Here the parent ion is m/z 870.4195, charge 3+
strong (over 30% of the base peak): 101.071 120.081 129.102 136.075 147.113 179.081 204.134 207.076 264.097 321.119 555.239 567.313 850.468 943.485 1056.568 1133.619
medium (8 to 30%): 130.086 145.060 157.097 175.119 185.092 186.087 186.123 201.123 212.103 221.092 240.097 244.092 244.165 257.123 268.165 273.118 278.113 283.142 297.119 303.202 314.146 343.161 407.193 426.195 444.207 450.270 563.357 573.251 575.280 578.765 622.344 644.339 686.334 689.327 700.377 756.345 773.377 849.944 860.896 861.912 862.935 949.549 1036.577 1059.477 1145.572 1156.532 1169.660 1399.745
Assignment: (+43.01)-YGGPPPDSVYSGQQPSVGTEIFVGK
Confidence in the match: 0.99
Alternative assignments: none in contention
Mods: carbamylation on the N-terminus; Elemental formula: C117H173N29O39; Calculated monoisotopic mass: 2608.2445 Da; Backbone bonds with an ion: 10 of 24; From protein: Heterogeneous nuclear ribonucleoprotein Q (SYNCRIP, O60506); Location: 144-168; Observed mass: 2608.237 Da; Stretches of unproven order: P4-Q14, P15-V17, G18-E20
Explained peaks:
Q immonium: 101.071
F immonium: 120.081
y1-H2O: 129.102
y1-NH3: 130.086
Y immonium: 136.075
internal-SG: 145.060
y1: 147.113
internal-VG: 157.097
a1: 179.081
internal-PS: 185.092
internal-GQ: 186.087
y2-H2O: 186.123
y2: 204.134
b1: 207.076
internal-GGP: 212.103
internal-QQ: 257.123
b2: 264.097
internal-SGQ: 273.118
y3: 303.202
internal-GQQ: 314.146
b3: 321.119
internal-PPPD: 407.193
y4: 450.270
y5: 563.357
y11 2+: 567.313
y8: 850.468
y11: 1133.619

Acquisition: Organism: Homo sapiens. Sample conditions: material: cell line; strain: TYKNUCP. Peptides were produced with trypsin as the protease. Acquired with HCD fragmentation.